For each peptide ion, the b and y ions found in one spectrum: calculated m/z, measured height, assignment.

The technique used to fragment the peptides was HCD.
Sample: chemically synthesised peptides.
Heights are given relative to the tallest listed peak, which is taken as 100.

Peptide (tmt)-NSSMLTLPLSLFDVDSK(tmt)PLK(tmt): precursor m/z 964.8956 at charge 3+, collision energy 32
(344.213 9) "b1"
(376.276 30) "y1"
(431.245 8) "b2"
(472.339 6) "y4 2+"
(489.360 6) "y2"
(515.855 100) "y5 2+"
(518.277 10) "b3"
(573.368 11) "y6 2+"
(586.413 52) "y3"
(622.903 61) "y7 2+"
(649.318 14) "b4"
(680.416 7) "y8 2+"
(753.950 9) "y9 2+"
(762.402 26) "b5"
(810.492 11) "y10 2+"
(854.008 8) "y11 2+"
(863.449 39) "b6"
(959.077 50) "y13 2+"
(976.534 66) "b7"
(1015.619 10) "y14 2+"
(1030.703 11) "y5"
(1066.143 19) "y15 2+"
(1122.685 8) "y16 2+"
(1145.729 15) "y6"
(1154.137 36) "b17 2+"
(1186.670 5) "b9"
(1188.205 4) "y17 2+"
(1244.798 4) "y7"
(1259.206 7) "b19 2+"
(1273.702 7) "b10"
(1359.825 15) "y8"
(1506.893 10) "y9"
(1648.882 11) "b13"
(1862.977 9) "b15"
(1917.146 4) "y13"

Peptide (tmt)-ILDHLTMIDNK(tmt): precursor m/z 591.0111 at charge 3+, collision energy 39
(343.254 7) "b1"
(354.716 85) "b4 2+"
(376.276 15) "y1"
(411.258 18) "b5 2+"
(456.338 6) "b2"
(461.782 34) "b6 2+"
(490.319 46) "y2"
(527.302 4) "b7 2+"
(571.365 100) "b3"
(605.346 45) "y3"
(708.424 37) "b4"
(718.430 24) "y4"
(821.508 3) "b5"
(849.470 15) "y5"
(950.518 15) "y6"
(1063.602 2) "y7"

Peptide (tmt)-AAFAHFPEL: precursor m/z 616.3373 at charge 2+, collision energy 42
(132.102 1) "y1"
(261.145 4) "y2"
(301.207 11) "b1"
(358.197 19) "y3"
(364.208 12) "b5 2+"
(372.244 26) "b2"
(505.266 1) "y4"
(519.313 55) "b3"
(590.350 100) "b4"
(727.409 12) "b5"

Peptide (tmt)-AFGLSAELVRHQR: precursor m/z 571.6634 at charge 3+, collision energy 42
(175.119 100) "y1"
(220.622 6) "y3 2+"
(301.207 39) "b1"
(303.178 17) "y2"
(404.749 29) "y6 2+"
(440.236 46) "y3"
(448.276 26) "b2"
(504.789 4) "y8 2+"
(505.297 75) "b3"
(548.305 7) "y9 2+"
(596.338 4) "y4"
(618.381 33) "b4"
(633.357 10) "y11 2+"
(637.377 17) "b10 2+"
(705.413 37) "b5"
(705.906 7) "b11 2+"
(706.891 20) "y12 2+"
(769.936 9) "b12 2+"
(776.450 22) "b6"
(905.493 27) "b7"
(1018.577 10) "b8"
(1095.602 4) "y9"

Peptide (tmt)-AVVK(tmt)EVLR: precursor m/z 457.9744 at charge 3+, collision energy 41
(175.119 100) "y1"
(288.203 18) "y2"
(301.207 23) "b1"
(387.271 19) "y3"
(400.276 31) "b2"
(428.805 44) "b4 2+"
(486.824 4) "y6 2+"
(493.326 87) "b5 2+"
(499.344 16) "b3"
(516.314 5) "y4"
(536.358 9) "y7 2+"
(542.860 19) "b6 2+"
(873.572 4) "y5"

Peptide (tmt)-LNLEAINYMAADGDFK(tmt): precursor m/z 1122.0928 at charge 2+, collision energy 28
(343.254 26) "b1"
(376.276 32) "y1"
(457.297 15) "b2"
(523.344 100) "y2"
(570.381 22) "b3"
(695.393 89) "y4"
(699.424 51) "b4"
(770.461 42) "b5"
(810.419 18) "y5"
(881.457 18) "y6"
(883.545 58) "b6"
(952.494 26) "y7"
(997.588 22) "b7"
(1083.534 22) "y8"
(1160.651 21) "b8"
(1246.598 18) "y9"
(1291.692 20) "b9"
(1360.641 47) "y10"
(1362.729 11) "b10"
(1433.766 10) "b11"
(1473.724 17) "y11"
(1544.762 20) "y12"
(1548.793 34) "b12"
(1673.804 14) "y13"
(1720.841 27) "b14"

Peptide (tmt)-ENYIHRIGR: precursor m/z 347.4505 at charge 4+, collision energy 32
(175.119 11) "y1"
(213.466 5) "y5 3+"
(232.140 6) "y2"
(251.166 6) "y4 2+"
(319.696 100) "y5 2+"
(345.224 21) "y3"
(359.213 44) "b1"
(376.238 45) "y6 2+"
(457.770 7) "y7 2+"
(473.256 65) "b2"
(501.326 2) "y4"
(514.791 1) "y8 2+"
(636.319 18) "b3"
(638.385 1) "y5"

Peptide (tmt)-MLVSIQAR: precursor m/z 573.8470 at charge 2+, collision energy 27
(175.119 100) "y1"
(246.156 13) "y2"
(361.211 80) "b1"
(374.215 8) "y3"
(474.295 47) "b2"
(487.299 12) "y4"
(660.395 45) "b4"
(673.399 39) "y6"
(773.479 40) "b5"
(786.483 57) "y7"
(901.538 36) "b6"
(972.575 30) "b7"

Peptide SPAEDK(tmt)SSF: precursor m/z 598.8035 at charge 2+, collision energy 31
(166.086 11) "y1"
(185.092 53) "b2"
(253.118 10) "y2"
(256.129 36) "b3"
(385.172 17) "b4"
(429.232 21) "b6 2+"
(472.748 16) "b7 2+"
(500.199 11) "b5"
(516.264 14) "b8 2+"
(555.287 65) "y8 2+"
(697.408 39) "y4"
(812.435 74) "y5"
(857.457 13) "b6"
(941.478 92) "y6"
(944.489 6) "b7"
(1012.515 100) "y7"

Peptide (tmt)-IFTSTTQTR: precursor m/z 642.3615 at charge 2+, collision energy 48
(175.119 100) "y1"
(276.167 15) "y2"
(343.254 78) "b1"
(404.225 6) "y3"
(490.323 47) "b2"
(505.273 6) "y4"
(591.370 28) "b3"
(606.321 4) "y5"
(678.402 15) "b4"
(693.353 4) "y6"
(779.450 5) "b5"
(941.469 5) "y8"